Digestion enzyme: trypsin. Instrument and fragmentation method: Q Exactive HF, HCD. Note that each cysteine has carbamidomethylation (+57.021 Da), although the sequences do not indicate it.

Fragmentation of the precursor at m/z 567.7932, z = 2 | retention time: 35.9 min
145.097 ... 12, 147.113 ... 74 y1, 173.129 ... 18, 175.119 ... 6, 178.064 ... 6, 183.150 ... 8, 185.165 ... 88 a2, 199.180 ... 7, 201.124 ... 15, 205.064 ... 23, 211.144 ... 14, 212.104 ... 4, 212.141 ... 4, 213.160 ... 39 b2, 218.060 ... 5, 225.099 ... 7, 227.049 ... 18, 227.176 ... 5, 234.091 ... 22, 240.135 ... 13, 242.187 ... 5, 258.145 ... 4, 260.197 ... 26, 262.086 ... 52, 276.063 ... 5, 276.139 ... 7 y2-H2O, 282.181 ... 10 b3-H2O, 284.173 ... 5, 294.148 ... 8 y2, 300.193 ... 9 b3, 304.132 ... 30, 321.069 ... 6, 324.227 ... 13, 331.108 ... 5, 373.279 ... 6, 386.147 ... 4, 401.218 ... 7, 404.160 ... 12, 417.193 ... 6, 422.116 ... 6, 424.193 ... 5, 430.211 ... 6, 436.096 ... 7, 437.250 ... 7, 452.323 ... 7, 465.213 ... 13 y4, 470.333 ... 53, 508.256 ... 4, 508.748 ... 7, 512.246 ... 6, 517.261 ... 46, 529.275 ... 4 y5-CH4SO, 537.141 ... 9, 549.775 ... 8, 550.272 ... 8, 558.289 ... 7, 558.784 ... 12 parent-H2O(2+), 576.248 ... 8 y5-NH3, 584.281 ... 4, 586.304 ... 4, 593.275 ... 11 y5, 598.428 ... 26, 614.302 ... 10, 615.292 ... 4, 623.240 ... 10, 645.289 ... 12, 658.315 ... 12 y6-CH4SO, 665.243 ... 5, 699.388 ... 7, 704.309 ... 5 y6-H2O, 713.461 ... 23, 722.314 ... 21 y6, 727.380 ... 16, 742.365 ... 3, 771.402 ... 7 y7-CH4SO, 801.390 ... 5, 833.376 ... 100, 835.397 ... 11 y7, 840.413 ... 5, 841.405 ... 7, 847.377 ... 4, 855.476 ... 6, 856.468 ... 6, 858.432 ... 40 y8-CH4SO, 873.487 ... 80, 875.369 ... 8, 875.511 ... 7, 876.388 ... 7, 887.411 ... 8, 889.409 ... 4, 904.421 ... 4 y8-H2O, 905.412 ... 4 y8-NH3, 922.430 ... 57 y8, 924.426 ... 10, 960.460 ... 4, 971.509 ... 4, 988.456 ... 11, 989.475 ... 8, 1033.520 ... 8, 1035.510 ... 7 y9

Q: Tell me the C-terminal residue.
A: Residue: lysine (K).

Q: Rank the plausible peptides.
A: VLSLEQGNM(+15.99)K 0.99

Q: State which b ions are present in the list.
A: b2 and b3.

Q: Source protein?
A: Pregnancy zone protein (Pzp, Q61838), residues 511 to 520.